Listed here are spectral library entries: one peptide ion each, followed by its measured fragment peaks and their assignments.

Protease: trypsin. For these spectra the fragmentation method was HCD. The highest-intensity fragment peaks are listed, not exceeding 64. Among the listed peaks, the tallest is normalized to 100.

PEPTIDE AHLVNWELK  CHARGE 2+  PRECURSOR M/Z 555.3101
> 102.055 9 [Imm-E]
> 104.620 2
> 110.071 24 [Imm-H]
> 129.102 16 [y1-H2O+]
> 130.065 9
> 130.086 16 [y1-NH3+]
> 136.076 2
> 136.087 10
> 147.113 23 [y1+]
> 159.092 9 [Imm-W]
> 164.082 2
> 166.061 15
> 175.119 2
> 181.109 28 [a2+]
> 185.165 3 [int LV-CO]
> 192.077 28
> 199.181 4
> 209.104 100 [b2+]
> 213.160 2 [int LV]
> 214.119 3 [int VN]
> 223.156 4 [int HL-CO]
> 227.175 3
> 227.276 16
> 242.187 3 [y2-H2O+]
> 251.150 10 [int HL]
> 260.197 22 [y2+]
> 273.135 6 [int NW-CO]
> 279.145 2
> 284.103 2
> 301.130 9 [int NW]
> 304.177 5 [b3-H2O+]
> 316.129 7 [int WE]
> 322.188 29 [b3+]
> 327.204 10 [int LVN]
> 371.230 7 [y3-H2O+]
> 389.240 6 [y3+]
> 400.199 3 [int VNW]
> 413.146 3
> 421.255 5 [b4+]
> 424.256 2
> 430.171 11 [int NWE]
> 447.667 3
> 513.280 3 [int LVNW]
> 519.791 23 [y8++]
> 529.242 6 [int VNWE]
> 535.300 8 [b5+]
> 537.791 5
> 543.257 4 [int NWEL]
> 565.259 3
> 575.318 10 [y4+]
> 606.303 3
> 614.334 3
> 642.325 7
> 650.338 3
> 672.337 3 [y5-NH3+]
> 689.363 11 [y5+]
> 693.382 3 [a6+]
> 718.387 3
> 721.375 8 [b6+]
> 779.383 4
> 788.430 27 [y6+]
> 850.418 4 [b7+]
> 882.451 4
> 901.516 37 [y7+]
Posterior probability: 99%

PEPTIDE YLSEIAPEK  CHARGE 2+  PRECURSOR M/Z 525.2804
> 110.071 3
> 119.049 2
> 129.102 4 [y1-H2O+]
> 130.086 3 [y1-NH3+]
> 136.076 100 [Imm-Y]
> 141.102 1 [int AP-CO]
> 147.113 8 [y1+]
> 169.097 2 [int AP]
> 173.129 1 [int LS-CO]
> 185.165 1
> 189.087 2 [int SE-CO]
> 199.108 3 [int PE-CO]
> 201.124 1 [int LS]
> 217.082 7 [int SE]
> 227.103 8 [int PE]
> 227.270 3
> 245.113 2
> 249.160 54 [a2+]
> 258.145 2 [y2-H2O+]
> 276.156 3 [y2+]
> 277.155 9 [b2+]
> 286.141 1
> 298.140 2 [int APE]
> 312.155 2 [int LSE-H2O]
> 330.166 9 [int LSE]
> 337.187 1
> 355.199 4 [y3-H2O+]
> 364.187 1 [b3+]
> 373.209 61 [y3+]
> 383.193 1
> 401.203 4 [int SEIA]
> 426.235 2 [y4-H2O+]
> 444.245 15 [y4+]
> 557.329 7 [y5+]
> 668.362 1 [y6-H2O+]
> 686.372 5 [y6+]
> 755.391 1 [y7-H2O+]
> 773.404 36 [y7+]
> 783.392 2
> 886.489 5 [y8+]
Posterior probability: 99%